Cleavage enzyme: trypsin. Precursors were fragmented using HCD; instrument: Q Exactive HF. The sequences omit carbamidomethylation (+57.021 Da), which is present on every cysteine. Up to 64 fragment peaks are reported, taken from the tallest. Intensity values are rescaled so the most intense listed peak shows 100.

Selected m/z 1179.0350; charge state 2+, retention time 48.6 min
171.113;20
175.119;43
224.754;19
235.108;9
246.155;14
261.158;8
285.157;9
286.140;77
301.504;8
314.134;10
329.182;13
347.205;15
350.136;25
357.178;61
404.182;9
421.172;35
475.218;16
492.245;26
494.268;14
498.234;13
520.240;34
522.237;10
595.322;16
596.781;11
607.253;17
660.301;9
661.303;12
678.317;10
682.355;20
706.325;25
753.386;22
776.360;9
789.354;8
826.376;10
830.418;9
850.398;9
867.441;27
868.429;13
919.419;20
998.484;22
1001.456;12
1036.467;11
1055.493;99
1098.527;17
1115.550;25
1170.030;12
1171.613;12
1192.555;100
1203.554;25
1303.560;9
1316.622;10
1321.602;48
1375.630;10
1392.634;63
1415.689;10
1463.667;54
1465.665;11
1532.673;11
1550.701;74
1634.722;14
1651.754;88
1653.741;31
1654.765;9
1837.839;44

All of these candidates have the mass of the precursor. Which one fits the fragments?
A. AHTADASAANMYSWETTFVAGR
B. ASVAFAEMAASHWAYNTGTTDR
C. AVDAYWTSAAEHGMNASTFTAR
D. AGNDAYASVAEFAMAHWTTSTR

AVDAYWTSAAEHGMNASTFTAR, candidate C.

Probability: 0.99
Explained peaks: b2 (171.113), y1 (175.119), int(AY) (235.108), y2 (246.155), b3 (286.140), a4 (329.182), y3 (347.205), int(DAY) (350.136), b4 (357.178), a5 (492.245), y4 (494.268), b5 (520.240), int(AYWT) (522.237), y5 (595.322), y11(2+) (596.781), y12(2+) (661.303), y6 (682.355), b6 (706.325), y7 (753.386), b7-18 (789.354), y16(2+) (826.376), y8-17 (850.398), y8 (867.441), y17(2+) (919.419), y9 (998.484), b10 (1036.467), y10 (1055.493), p-18(2+) (1170.030), y11 (1192.555), y12 (1321.602), y13 (1392.634), y14 (1463.667), y15-18 (1532.673), y15 (1550.701), y16-17 (1634.722), y16 (1651.754), y17 (1837.839)